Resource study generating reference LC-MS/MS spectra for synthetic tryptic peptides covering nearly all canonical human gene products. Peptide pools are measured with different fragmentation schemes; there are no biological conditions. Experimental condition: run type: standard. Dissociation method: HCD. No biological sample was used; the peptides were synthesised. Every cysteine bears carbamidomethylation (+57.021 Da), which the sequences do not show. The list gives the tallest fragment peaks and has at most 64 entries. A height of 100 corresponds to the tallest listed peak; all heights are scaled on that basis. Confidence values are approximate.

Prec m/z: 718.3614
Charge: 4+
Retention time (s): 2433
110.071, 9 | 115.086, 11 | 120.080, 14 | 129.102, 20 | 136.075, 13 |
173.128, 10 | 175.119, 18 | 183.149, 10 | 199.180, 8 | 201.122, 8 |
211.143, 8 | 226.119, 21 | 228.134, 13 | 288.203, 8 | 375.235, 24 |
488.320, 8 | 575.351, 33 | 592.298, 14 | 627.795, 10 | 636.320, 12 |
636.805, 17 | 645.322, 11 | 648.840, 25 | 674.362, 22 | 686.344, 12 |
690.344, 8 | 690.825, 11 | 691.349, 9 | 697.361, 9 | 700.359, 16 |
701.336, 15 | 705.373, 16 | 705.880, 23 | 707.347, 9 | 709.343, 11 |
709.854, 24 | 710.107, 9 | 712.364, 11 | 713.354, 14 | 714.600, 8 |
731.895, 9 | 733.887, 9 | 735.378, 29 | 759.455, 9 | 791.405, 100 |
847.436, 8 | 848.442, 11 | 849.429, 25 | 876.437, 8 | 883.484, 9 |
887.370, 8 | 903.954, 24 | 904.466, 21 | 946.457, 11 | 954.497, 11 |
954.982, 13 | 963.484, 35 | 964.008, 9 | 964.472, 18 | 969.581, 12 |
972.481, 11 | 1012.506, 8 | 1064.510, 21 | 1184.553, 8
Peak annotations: y1 +R at 175.119, y2 +I at 288.203, y3 +S at 375.235, y4 +L at 488.320, y5 +S at 575.351, y6 +C at 735.378, y7 +N at 849.429, y8 +N at 963.484, y9 +T at 1064.510, y11^2 +PQ at 645.322, b2 +VQ at 228.134, b10^2 at 592.298, b11^2 +L at 648.840, b12^2 +L at 705.373, b13^2 +G at 733.887, b14^2 +D at 791.405, b16^2 +PQ at 903.954, b17^2 +T at 954.497, y8-NH3 at 946.457, y11-H2O^2 at 636.320, y11-NH3^2 at 636.805, int. SL-CO at 173.128, int. SL at 201.122, int. PQ at 226.119, immonium H at 110.071, immonium F at 120.080, b12^2 iso1 at 705.880
Candidates:
1. VQEDTHGRFLLLGDPQTNNCSLSIR (99%)
PTMs: only the fixed ones
Formula: C121H196N38O41S
Bonds covered: 15 of 24
Order taken from the database: V1-Q2, E3-L10, P15-Q16